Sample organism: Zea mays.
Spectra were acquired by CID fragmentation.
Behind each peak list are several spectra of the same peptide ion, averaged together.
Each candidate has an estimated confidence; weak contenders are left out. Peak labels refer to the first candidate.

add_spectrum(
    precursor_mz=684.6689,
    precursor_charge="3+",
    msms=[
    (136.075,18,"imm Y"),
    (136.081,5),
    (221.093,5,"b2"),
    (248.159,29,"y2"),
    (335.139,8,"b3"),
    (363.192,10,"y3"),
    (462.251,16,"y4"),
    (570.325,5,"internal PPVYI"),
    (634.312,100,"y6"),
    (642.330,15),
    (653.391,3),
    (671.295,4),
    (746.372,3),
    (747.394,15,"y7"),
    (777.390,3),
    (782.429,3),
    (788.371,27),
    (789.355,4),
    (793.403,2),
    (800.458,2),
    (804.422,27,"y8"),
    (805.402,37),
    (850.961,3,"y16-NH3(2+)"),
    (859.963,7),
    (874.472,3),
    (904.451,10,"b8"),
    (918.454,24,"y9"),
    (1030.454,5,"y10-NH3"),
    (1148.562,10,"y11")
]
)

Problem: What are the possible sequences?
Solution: YGNPPVYITENGIGDVDTK (0.99)

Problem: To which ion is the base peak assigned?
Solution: For m/z 634.312, the assignment is y6: the last 6 residues (GDVDTK), charge 1+.

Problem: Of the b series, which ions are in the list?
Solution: b2, b3 and b8.